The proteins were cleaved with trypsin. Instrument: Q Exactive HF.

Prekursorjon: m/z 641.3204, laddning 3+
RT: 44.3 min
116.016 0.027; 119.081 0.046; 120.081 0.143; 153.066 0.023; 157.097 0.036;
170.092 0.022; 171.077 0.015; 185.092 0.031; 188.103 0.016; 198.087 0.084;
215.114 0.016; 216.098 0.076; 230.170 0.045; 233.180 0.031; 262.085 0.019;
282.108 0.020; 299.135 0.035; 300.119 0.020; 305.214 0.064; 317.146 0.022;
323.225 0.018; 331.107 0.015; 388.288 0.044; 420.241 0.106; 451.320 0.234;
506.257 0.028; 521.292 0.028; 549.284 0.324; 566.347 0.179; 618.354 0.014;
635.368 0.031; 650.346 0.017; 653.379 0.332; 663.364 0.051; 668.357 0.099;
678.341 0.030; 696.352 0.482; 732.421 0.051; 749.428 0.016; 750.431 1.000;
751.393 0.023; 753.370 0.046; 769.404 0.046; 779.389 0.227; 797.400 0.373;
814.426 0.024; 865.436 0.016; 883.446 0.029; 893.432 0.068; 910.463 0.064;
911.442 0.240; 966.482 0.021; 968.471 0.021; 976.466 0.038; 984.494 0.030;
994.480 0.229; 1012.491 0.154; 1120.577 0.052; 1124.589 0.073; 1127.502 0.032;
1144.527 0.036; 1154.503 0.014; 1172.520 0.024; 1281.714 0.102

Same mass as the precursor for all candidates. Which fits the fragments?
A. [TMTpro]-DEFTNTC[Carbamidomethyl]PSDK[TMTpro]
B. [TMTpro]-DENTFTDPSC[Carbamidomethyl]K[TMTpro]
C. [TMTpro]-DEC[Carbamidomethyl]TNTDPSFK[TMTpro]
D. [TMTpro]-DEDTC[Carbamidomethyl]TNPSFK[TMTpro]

A: [TMTpro]-DEFTNTC[Carbamidomethyl]PSDK[TMTpro].

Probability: 0.99
Explained peaks: 120.081 is immonium F; 157.097 is PS-CO internal; 185.092 is PS internal; 188.103 is TN-CO internal; 198.087 is TN-H2O internal; 216.098 is TN internal; 262.085 is TC[Carbamidomethyl] internal; 282.108 is PSD-H2O internal; 299.135 is TNT-H2O internal; 300.119 is PSD internal; 305.214 is tag ion; 317.146 is TNT internal; 420.241 is b1+; 451.320 is y1+; 506.257 is y6++; 521.292 is a2+; 549.284 is b2+; 566.347 is y2+; 635.368 is y3-H2O+; 653.379 is y3+; 668.357 is a3+; 678.341 is b3-H2O+; 696.352 is b3+; 732.421 is y4-H2O+; 750.431 is y4+; 769.404 is a4+; 779.389 is b4-H2O+; 797.400 is b4+; 883.446 is a5+; 893.432 is b5-H2O+; 910.463 is y5+; 911.442 is b5+; 984.494 is a6+; 994.480 is b6-H2O+; 1012.491 is b6+; 1144.527 is a7+; 1154.503 is b7-H2O+; 1172.520 is b7+